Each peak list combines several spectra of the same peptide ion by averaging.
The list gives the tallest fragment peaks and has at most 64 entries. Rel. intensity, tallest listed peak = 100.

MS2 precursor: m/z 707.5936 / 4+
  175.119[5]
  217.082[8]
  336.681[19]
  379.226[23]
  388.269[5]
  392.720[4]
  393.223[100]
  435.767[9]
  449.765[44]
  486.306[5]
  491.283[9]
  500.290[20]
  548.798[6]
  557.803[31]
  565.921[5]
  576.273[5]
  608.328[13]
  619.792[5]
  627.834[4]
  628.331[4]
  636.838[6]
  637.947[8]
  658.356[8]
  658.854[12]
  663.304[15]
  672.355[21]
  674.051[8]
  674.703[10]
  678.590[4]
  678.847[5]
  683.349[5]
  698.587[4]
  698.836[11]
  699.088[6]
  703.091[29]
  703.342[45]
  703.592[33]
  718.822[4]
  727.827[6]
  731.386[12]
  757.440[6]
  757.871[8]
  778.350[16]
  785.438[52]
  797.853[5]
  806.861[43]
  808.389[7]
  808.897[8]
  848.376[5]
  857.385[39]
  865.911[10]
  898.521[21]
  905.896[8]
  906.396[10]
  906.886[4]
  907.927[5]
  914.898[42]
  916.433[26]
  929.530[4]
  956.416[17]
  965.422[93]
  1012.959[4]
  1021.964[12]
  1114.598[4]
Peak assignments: 175.12: y1; 217.08: internal TD; 336.68: b5++; 393.22: b6++; 449.77: b7++; 491.28: b8-H2O++; 500.29: b8++; 548.80: b9-H2O++; 557.80: b9++; 576.27: y9++; 608.33: b10++; 619.79: y10++; 627.83: b11-H2O++; 628.33: b11-H2O++ isotope; 636.84: b11++; 663.30: y11++; 672.36: b5; 678.85: b12-NH3++; 703.09: parent-H2O++++; 703.34: parent-NH3++++; 703.59: parent-NH3++++ isotope; 718.82: y12-H2O++; 727.83: y12++; 731.39: y6; 757.44: a6; 757.87: y14-H3PO4++; 778.35: y13++; 785.44: b6; 797.85: y14-H2O++; 806.86: y14++; 808.39: y15-H3PO4++; 808.90: y15-H3PO4++ isotope; 848.38: y15-H2O++; 857.39: y15++; 865.91: y16-H3PO4++; 898.52: b7; 905.90: y16-H2O++; 906.40: y16-H2O++ isotope; 906.89: y16-H2O++ 2nd isotope; 914.90: y16++; 916.43: y17-H3PO4++; 956.42: y17-H2O++; 965.42: y17++; 1012.96: y18-H2O++; 1021.96: y18++; 1114.60: b9
Assignment: [iTRAQ4plex]-RADANLLTDTGTESSPRS[Phospho]PVC[Carbamidomethyl]SLR
Confidence in the match: leaning
Not ruled out: [iTRAQ4plex]-RADANLLTDTGTESS[Phospho]PRSPVC[Carbamidomethyl]SLR - doubtful
Same sequence; the site is what is uncertain.
Protein match: Exosome complex component RRP46 (Exosc5, Q9CRA8)
Position in protein: 6-29
Protein's organism: Mus musculus

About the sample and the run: Origin (species): Mus musculus. Fragmentation by HCD.